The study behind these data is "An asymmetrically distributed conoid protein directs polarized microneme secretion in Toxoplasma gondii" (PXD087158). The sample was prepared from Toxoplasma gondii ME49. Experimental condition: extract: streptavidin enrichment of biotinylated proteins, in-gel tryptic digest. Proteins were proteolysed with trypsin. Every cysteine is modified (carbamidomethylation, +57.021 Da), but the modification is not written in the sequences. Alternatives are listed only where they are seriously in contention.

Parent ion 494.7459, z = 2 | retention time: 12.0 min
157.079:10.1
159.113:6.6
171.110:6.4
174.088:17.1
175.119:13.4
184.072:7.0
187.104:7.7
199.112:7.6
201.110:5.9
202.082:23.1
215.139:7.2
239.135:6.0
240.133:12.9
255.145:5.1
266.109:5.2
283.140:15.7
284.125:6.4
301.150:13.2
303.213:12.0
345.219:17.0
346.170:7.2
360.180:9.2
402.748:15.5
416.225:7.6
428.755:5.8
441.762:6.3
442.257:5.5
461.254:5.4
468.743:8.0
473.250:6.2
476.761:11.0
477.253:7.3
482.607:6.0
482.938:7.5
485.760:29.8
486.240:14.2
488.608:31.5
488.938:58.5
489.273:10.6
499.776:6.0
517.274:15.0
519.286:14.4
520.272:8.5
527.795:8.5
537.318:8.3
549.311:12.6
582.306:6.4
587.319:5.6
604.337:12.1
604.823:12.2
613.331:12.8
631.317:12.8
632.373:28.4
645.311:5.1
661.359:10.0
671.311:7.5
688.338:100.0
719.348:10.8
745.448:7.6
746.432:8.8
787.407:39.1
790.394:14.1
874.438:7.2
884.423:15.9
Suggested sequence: NSVGNGDLGR
Probability: 0.99
Mods: none
Calculated monoisotopic mass: 987.4734 Da
Share of listed intensity explained: 33%
Bonds covered: 6 of 9
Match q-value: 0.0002
From protein: Transmembrane protein (TGME49_311230, A0A125YPQ0)
Species: Toxoplasma gondii
Stretches of unproven order: G6-G9
Ions assigned: {"174.088": "a2", "175.119": "y1", "184.072": "b2-H2O", "202.082": "b2", "283.140": "b3-H2O", "284.125": "b3-NH3", "301.150": "b3", "517.274": "y5", "631.317": "y6", "671.311": "y7-NH3", "688.338": "y7", "787.407": "y8", "874.438": "y9"}